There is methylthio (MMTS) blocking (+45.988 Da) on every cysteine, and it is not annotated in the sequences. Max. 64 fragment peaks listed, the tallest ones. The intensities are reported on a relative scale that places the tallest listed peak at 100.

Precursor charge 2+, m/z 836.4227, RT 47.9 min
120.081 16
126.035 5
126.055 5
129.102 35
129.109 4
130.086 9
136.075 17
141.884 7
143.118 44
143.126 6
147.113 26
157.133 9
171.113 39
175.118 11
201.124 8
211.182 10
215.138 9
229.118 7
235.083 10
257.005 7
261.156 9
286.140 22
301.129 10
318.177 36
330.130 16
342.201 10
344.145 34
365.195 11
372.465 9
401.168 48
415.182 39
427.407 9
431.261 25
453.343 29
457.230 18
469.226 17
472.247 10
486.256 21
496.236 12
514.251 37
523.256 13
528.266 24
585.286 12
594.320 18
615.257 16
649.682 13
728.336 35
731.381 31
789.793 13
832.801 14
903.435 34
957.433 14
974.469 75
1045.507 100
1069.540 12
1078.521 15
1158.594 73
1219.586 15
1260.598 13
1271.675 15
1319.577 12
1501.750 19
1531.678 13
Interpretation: AVDDLLAAGDHYIGNK
Probability: 99%
Chemical formula: C73H114N20O25 | Calculated monoisotopic mass: 1670.8264 Da | Precursor error: +2.7 ppm | Bonds covered: 13 of 15 | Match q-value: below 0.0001
Identified fragments: 129.102 -> y1-H2O; 130.086 -> y1-NH3; 136.075 -> imm(Y); 143.118 -> a2; 147.113 -> y1; 171.113 -> b2; 201.124 -> int DL-CO; 229.118 -> int DL; 261.156 -> y2; 286.140 -> b3; 301.129 -> int HY; 318.177 -> y3; 330.130 -> int VDD; 342.201 -> int DLL; 344.145 -> int DDL; 401.168 -> b4; 431.261 -> y4; 457.230 -> int DDLL; 486.256 -> a5; 496.236 -> b5-H2O; 514.251 -> b5; 523.256 -> y10^2+; 594.320 -> y5; 731.381 -> y6; 903.435 -> y8; 974.469 -> y9; 1045.507 -> y10; 1078.521 -> b11; 1158.594 -> y11; 1271.675 -> y12

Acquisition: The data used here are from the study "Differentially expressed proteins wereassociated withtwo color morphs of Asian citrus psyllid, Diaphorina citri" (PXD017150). Sample: Diaphorina citri. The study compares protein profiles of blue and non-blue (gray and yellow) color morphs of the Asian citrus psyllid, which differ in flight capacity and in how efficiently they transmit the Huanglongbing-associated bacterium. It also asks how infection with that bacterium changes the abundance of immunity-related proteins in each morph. Proteolysis was carried out with trypsin. Spectra were acquired on Q Exactive.